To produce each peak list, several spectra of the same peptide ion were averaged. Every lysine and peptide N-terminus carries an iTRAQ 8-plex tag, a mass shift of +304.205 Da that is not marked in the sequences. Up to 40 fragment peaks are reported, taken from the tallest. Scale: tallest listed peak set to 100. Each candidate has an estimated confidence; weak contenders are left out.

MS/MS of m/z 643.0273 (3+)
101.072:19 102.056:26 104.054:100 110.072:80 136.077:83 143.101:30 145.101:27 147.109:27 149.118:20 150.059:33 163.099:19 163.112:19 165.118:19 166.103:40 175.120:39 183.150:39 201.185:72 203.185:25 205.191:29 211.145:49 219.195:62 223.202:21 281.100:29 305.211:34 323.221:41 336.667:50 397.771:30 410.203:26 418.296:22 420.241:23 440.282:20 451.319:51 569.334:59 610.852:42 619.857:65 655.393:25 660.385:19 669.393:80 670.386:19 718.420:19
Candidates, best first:
#1 GKPMDTVPLVMM (firm, 99%)
Mods: only the fixed ones | Monoisotopic mass: 1926.0602 Da | Explained intensity: 32% | Backbone bonds with an ion: 6 of 11 | Protein match: L-arabinose-binding periplasmic protein (araF, P02924) | Position in protein: 120-131 | Residues the ladder does not order: G1-K2, P3-D5, P8-V10
Fragment assignments:
101.072 19 ?
102.056 26 ?
104.054 100 M immonium
110.072 80 ?
136.077 83 ?
143.101 30 ?
145.101 27 ?
147.109 27 ?
149.118 20 ?
150.059 33 y1+
163.099 19 ?
163.112 19 ?
165.118 19 ?
166.103 40 ?
175.120 39 ?
183.150 39 ?
201.185 72 ?
203.185 25 ?
205.191 29 ?
211.145 49 ?
219.195 62 ?
223.202 21 ?
281.100 29 y2+
305.211 34 tag ion
323.221 41 ?
336.667 50 ?
397.771 30 b2++
410.203 26 ?
418.296 22 ?
420.241 23 ?
440.282 20 ?
451.319 51 ?
569.334 59 b5++
610.852 42 b6-H2O++
619.857 65 b6++
655.393 25 ?
660.385 19 b7-H2O++
669.393 80 b7++
670.386 19 ?
718.420 19 ?

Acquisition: Sampled organism(s): Escherichia coli. The fragments were produced by HCD.